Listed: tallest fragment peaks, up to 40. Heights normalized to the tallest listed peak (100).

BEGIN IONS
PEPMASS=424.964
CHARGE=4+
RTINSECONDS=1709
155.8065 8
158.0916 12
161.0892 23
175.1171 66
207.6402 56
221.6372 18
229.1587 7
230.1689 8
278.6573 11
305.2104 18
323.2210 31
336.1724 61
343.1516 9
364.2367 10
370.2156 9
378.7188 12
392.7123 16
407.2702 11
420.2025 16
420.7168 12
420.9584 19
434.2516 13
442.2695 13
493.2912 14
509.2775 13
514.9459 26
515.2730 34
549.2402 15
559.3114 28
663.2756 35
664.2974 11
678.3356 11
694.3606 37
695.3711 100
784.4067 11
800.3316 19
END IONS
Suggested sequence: [TMTpro]-HNDIIHNENMR - secure, 99%
Mods: a TMTpro tag on the N-terminus
Molecular formula: C64[13C]7H114N22[15N]2O22S
Calculated monoisotopic mass: 1695.8436 Da
Matched intensity: 40%
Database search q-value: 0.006
Peptide ends: one end was not made by the enzyme
Fragment matches:
m/z 175.1171: y1
m/z 420.2025: y3
m/z 549.2402: y4
m/z 663.2756: y5
m/z 800.3316: y6
m/z 442.2695: b1
m/z 221.6372: b1++
m/z 278.6573: b2++
m/z 336.1724: b3++
m/z 784.4067: b4
m/z 392.7123: b4++
m/z 158.0916: y1-NH3
m/z 509.2775: b6-NH3++
m/z 305.2104: intact tag

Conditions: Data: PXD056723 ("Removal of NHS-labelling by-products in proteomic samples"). The study's record names Homo sapiens and Bos taurus. Sample details: strain: Expi293; material: cell line tryptic peptides; treatment: Tris quench. Protease: trypsin. The measurements used Orbitrap Ascend as the mass spectrometer and HCD for fragmentation.